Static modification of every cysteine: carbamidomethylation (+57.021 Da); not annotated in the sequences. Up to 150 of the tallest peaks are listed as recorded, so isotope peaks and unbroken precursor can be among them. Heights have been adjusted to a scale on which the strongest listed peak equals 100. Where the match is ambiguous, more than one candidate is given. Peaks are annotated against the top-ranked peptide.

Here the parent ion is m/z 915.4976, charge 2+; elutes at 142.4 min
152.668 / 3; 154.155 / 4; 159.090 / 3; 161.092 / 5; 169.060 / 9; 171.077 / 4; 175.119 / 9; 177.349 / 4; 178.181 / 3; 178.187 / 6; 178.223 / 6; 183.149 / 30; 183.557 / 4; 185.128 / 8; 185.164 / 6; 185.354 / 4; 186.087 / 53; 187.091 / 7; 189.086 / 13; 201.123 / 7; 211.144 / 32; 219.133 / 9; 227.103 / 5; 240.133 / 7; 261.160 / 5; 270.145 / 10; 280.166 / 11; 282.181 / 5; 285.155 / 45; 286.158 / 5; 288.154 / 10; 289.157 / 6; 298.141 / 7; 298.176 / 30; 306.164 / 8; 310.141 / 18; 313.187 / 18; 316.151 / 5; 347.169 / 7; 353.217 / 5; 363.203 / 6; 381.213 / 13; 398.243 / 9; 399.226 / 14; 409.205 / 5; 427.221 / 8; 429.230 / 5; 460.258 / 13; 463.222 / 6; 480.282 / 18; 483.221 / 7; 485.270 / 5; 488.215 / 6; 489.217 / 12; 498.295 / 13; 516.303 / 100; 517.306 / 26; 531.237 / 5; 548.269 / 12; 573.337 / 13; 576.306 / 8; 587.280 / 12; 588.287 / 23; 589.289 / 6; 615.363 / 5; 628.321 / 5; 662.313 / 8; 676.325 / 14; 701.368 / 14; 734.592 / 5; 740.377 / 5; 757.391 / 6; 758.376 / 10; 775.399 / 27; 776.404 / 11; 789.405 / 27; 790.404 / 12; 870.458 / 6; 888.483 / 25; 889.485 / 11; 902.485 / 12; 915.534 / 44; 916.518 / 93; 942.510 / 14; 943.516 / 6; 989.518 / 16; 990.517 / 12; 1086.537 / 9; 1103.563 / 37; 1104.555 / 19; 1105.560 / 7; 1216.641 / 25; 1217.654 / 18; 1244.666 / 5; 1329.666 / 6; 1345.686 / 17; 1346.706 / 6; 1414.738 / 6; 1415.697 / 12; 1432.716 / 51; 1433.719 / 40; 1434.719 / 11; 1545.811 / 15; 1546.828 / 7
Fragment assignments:
185.13: b2
201.12: y2-H2O
219.13: y2
280.17: int(TVP-H2O)
288.15: y3-H2O
298.14: int(LSD-H2O)
298.18: int(TVP)
306.16: y3
313.19: b3
316.15: int(LSD)
347.17: int(AQF)
399.23: int(PLST)
427.22: int(PETV)
429.23: int(LSDI)
460.26: b4
498.30: y5-H2O
516.30: y5
517.31: y5 iso1
573.34: b5
615.36: y6
757.39: b7-H2O
758.38: b7-NH3
775.40: b7
776.40: b7 iso1
870.46: b8-H2O
888.48: b8
889.49: b8 iso1
942.51: y9
943.52: y9 iso1
Candidates, best first:
- IAQFLSDIPETVPLSTV | very high, 99%
Modified residues: none; Formula: C84H136N18O27; Calculated mass: 1828.9822 Da; Precursor mass error: -0.9 ppm; Share of listed intensity explained: 30%; Measured neutral mass: 1828.981 Da; Peptide ends: one end was not made by the enzyme; Residues whose order the peaks leave open: I1-A2, S6-D7, P9-T11, P13-L14, T16-V17

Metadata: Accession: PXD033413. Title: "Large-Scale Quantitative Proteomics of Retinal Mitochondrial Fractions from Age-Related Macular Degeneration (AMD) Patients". Species of origin: Homo sapiens. The proteins were cleaved with trypsin. Spectra from Orbitrap Fusion Lumos.